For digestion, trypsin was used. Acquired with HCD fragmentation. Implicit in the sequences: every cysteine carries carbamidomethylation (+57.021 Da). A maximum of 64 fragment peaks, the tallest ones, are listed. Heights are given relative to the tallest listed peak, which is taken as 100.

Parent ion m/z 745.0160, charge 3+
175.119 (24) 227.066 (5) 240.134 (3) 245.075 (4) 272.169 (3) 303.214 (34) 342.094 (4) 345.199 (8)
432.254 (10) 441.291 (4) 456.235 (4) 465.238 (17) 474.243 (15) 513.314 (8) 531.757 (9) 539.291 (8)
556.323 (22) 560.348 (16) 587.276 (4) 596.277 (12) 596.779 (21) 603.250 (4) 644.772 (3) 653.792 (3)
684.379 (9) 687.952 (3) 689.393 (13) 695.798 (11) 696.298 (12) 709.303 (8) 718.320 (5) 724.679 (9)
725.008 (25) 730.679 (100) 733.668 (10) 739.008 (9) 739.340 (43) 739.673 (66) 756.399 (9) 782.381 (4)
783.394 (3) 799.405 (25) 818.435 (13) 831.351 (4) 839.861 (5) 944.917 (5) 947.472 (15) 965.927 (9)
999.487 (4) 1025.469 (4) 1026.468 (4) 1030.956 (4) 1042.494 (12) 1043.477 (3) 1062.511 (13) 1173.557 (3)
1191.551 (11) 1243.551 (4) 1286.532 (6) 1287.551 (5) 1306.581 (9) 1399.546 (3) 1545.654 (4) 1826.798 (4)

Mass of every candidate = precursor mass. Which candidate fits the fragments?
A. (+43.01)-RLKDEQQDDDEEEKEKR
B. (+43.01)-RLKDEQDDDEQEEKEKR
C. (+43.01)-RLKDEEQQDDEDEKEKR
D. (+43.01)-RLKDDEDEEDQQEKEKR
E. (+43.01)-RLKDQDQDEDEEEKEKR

(+43.01)-RLKDQDQDEDEEEKEKR, listed as E. Matches (b and y ions) = 14 for A, 12 for B, 9 for C, 10 for D and 21 for E.

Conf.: almost certain
Fragment assignments:
  175.119 y1 +R
  303.214 y2 +K
  432.254 y3 +E
  560.348 y4 +K
  689.393 y5 +E
  345.199 y5^2
  818.435 y6 +E
  947.472 y7 +E
  474.243 y7^2
  1062.511 y8 +D
  531.757 y8^2
  1191.551 y9 +E
  596.277 y9^2
  1306.581 y10 +D
  653.792 y10^2
  441.291 b3 +(+43.01)-RLK
  556.323 b4 +D
  684.379 b5 +Q
  799.405 b6 +D
  1042.494 b8 +QD
  965.927 b15^2
  272.169 y4-NH3^2
  465.238 y7-H2O^2
  587.276 y9-H2O^2
  709.303 y11-NH3^2
  539.291 b4-NH3
  782.381 b6-NH3
  1025.469 b8-NH3
  739.008 precursor-H2O^3
  739.340 precursor-NH3^3
  227.066 internal DE-H2O
  245.075 internal DE
  739.673 precursor-NH3^3+i
  1026.468 b8-NH3+i